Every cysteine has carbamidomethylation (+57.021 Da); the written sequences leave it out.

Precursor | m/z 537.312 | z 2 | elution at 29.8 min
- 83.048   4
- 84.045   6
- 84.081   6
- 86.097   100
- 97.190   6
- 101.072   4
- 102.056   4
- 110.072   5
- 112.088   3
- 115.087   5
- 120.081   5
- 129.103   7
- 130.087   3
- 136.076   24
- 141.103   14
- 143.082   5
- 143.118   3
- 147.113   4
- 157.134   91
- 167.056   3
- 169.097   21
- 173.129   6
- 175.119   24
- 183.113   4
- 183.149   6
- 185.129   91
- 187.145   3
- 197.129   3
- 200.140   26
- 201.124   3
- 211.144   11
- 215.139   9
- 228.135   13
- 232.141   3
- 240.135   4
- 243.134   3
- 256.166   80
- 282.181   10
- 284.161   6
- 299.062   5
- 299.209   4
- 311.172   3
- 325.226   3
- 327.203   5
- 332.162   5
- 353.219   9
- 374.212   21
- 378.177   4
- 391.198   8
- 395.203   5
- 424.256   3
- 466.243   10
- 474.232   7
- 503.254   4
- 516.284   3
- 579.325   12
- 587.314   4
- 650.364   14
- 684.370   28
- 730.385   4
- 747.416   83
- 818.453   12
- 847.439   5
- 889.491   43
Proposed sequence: AIAAPALAYGR
Certainty: 99%
Close rivals: none in contention
Modified residues: none; Calculated mass: 1072.6029 Da; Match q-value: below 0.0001
Peak labels: Imm-L/I = 86.10, Imm-R-NH3 = 112.09, int(AA-CO) = 115.09, Imm-Y = 136.08, int(AP-CO) = 141.10, int(AA) = 143.08, a2+ = 157.13, int(AP) = 169.10, y1+ = 175.12, b2+ = 185.13, y2+ = 232.14, int(AAP) = 240.14, b3+ = 256.17, int(PAL) = 282.18, a4+ = 299.21, int(AAPA) = 311.17, b4+ = 327.20, int(IAAP) = 353.22, y7++ = 374.21, y3-NH3+ = 378.18, y3+ = 395.20, b5+ = 424.26, y4+ = 466.24, int(PALAY) = 516.28, y5+ = 579.33, y6+ = 650.36, y7-NH3+ = 730.39, y7+ = 747.42, y8+ = 818.45, y9+ = 889.49

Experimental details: Sample details: material: dried whole insect powder. Digestion protease: trypsin. Instrument = Q Exactive HF.